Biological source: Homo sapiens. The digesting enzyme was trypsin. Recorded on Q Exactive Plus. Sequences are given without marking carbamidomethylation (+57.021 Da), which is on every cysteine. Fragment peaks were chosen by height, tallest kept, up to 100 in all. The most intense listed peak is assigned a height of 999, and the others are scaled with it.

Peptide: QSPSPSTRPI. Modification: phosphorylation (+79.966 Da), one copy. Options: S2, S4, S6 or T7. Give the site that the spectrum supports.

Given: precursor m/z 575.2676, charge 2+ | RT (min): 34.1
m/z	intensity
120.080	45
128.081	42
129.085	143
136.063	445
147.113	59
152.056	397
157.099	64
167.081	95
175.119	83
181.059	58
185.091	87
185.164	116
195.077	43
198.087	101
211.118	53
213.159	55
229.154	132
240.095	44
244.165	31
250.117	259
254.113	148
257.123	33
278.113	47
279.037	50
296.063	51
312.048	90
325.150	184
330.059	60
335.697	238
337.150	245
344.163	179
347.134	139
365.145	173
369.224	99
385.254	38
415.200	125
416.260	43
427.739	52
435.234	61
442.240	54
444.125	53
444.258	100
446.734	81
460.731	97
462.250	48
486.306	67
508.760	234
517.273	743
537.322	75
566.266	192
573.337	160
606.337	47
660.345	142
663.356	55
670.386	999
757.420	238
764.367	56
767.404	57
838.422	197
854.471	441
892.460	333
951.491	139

When tested against y8(2+) at 427.739, y7 at 757.420 and y8 at 854.471, the placement at S2 holds and the placement at S4 does not. Agreement with y6 at 670.386, y7 at 757.420 and y8 at 854.471 is found for S2 but not for S6. The ions y6 at 670.386, y7 at 757.420 and y8 at 854.471 fit S2 and not T7. The location is S2: QS(+79.97)PSPSTRPI.

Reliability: 99%
Annotation: 229.154 [y2] | 385.254 [y3] | 486.306 [y4] | 573.337 [y5] | 670.386 [y6] | 335.697 [y6(2+)] | 757.420 [y7] | 854.471 [y8] | 427.739 [y8(2+)] | 296.063 [b2] | 462.250 [y9-H3PO4(2+)] | 198.087 [b2-H3PO4] | 279.037 [b2-NH3] | 460.731 [b9-H3PO4(2+)] | 566.266 [parent-H2O(2+)] | 442.240 [internal-PSTR]